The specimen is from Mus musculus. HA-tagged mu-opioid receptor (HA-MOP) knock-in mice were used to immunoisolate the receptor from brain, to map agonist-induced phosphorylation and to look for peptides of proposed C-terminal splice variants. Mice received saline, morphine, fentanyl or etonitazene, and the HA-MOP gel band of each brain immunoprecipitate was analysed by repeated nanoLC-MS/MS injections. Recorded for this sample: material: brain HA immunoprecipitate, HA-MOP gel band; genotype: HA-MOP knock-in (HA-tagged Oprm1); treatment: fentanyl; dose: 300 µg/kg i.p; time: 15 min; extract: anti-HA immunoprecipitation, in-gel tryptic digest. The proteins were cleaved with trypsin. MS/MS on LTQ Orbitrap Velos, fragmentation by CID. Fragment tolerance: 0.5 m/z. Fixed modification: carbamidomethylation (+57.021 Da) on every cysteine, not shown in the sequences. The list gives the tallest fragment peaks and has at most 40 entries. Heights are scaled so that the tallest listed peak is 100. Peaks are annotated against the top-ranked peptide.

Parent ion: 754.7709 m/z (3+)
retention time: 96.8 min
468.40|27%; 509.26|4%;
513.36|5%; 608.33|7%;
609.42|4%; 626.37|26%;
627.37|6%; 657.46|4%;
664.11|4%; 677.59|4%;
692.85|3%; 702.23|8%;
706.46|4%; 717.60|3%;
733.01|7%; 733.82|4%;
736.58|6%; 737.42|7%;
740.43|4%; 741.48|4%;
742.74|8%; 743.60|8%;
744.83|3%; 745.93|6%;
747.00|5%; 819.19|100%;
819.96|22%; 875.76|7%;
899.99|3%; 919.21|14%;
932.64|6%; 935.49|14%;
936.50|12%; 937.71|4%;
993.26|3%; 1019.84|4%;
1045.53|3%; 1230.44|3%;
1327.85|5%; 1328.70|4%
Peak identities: 468.40 (y9²⁺); 513.36 (b6); 608.33 (b7-H2O); 609.42 (b7-H2O isotope); 626.37 (b7); 819.19 (y16²⁺); 875.76 (y17²⁺); 919.21 (y18²⁺); 935.49 (y9); 1045.53 (y10-H2O); 1327.85 (b14); 1328.70 (b14 isotope)
Hits: {"IGGVVSLPQGPPPQPPPTIVVGR": "90%"}
PTMs: none; Molecular formula: C104H172N28O28; Monoisotopic mass: 2261.2896 Da; Precursor mass error: +0.6 ppm; Bond coverage: 4 of 22; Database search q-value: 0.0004; Protein's organism: Mus musculus; Neutral mass: 2261.291 Da; Stretches of unproven order: I1-V5, P8-Q14, P15-R23